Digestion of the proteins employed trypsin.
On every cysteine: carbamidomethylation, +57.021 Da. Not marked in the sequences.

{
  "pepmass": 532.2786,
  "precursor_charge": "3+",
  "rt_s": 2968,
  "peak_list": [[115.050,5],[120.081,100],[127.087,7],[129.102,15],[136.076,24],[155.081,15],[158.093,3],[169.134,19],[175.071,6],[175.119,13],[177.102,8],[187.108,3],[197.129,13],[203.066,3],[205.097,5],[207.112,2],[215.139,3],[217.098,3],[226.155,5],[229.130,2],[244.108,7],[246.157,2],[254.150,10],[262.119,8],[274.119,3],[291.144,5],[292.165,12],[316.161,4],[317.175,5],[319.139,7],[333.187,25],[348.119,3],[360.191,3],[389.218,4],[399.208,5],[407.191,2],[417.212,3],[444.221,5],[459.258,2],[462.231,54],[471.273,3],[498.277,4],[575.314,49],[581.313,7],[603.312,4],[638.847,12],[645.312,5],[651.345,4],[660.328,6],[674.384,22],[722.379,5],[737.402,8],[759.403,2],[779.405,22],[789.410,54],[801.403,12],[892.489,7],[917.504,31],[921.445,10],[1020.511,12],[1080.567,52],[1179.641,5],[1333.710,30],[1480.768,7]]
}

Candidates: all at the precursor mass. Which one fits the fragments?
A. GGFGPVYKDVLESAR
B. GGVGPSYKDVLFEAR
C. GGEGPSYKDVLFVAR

Which one? A, GGFGPVYKDVLESAR. b and y ions matched to peaks: 19 for A, 4 for B and 4 for C.

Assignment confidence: 0.99
Labelled peaks: 115.050 b(2), 120.081 Imm-F, 127.087 internal GP-CO, 136.076 Imm-Y, 155.081 internal GP, 158.093 y(1)-NH3, 169.134 internal PV-CO, 175.119 y(1), 177.102 internal GF-CO, 197.129 internal PV, 205.097 internal GF, 229.130 y(2)-NH3, 244.108 b(3)-H2O, 246.157 y(2), 254.150 internal GPV, 262.119 b(3), 291.144 a(4), 292.165 internal YK, 316.161 y(3)-NH3, 319.139 b(4), 333.187 y(3), 360.191 internal PVY, 407.191 internal YKD, 417.212 internal GPVY, 444.221 y(4)-H2O, 459.258 y(8) 2+, 462.231 y(4), 575.314 y(5), 581.313 y(10)-H2O 2+, 603.312 internal PVYKD, 638.847 y(11) 2+, 674.384 y(6), 789.410 y(7), 917.504 y(8), 921.445 b(9), 1020.511 b(10), 1080.567 y(9), 1179.641 y(10), 1333.710 y(12), 1480.768 y(13)
Further peaks fit a co-eluting peptide: DSYADGWGVM[Oxidation]VSHR, charge 3, m/z 532.57; its peaks: 203.066 b(2), 399.208 y(3), 498.277 y(4), 645.312 y(5), 801.403 y(7)